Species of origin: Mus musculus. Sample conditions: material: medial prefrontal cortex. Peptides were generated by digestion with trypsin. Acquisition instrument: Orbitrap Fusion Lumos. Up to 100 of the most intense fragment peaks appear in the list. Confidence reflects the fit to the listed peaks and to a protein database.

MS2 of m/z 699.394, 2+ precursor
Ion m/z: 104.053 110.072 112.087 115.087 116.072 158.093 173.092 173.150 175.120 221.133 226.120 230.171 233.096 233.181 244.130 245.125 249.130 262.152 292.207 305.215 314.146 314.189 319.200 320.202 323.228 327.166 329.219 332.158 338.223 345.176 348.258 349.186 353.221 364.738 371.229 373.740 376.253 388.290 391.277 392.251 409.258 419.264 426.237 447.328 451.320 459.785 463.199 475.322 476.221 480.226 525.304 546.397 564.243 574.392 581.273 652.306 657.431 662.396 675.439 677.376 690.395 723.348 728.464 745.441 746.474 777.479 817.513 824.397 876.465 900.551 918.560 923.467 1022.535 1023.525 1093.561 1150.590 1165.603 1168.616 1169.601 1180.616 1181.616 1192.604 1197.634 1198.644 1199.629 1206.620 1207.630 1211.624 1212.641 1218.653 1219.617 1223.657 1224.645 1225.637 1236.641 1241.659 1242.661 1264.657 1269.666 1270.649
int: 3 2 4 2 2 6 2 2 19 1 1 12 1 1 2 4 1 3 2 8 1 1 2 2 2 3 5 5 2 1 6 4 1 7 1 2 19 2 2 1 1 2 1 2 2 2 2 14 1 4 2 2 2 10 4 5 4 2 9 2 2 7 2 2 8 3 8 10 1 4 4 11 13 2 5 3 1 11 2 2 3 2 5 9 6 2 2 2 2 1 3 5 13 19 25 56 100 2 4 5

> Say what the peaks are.
ion	m/z
y1+	175.120
y2+	262.152
y3+	349.186
y4+	480.226
y5+	581.273
y6+	652.306
y7+	723.348
y8+	824.397
y9+	923.467
y10+	1022.535
b1+	376.253
b2+	475.322
b3+	574.392
b4+	675.439
b5+	746.474
b6+	817.513
b7+	918.560
b10+	1223.657
y1-NH3+	158.093
y2-NH3+	245.125
y3-NH3+	332.158
y4-NH3+	463.199
y5-NH3+	564.243
b4-H2O+	657.431
b5-H2O+	728.464
b7-H2O+	900.551
a1+	348.258
a2+	447.328
a3+	546.397
parent-H2O++	690.395
int(TAA-H2O)	226.120
int(TAA)	244.130
int(TAAT)	345.176
int(VVTA)	371.229
imm(M)	104.053
imm(R-NH3)	112.087
cleaved tag	305.215

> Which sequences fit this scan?
(+304.21)-AVVTAATMSSR
Match confidence: 99%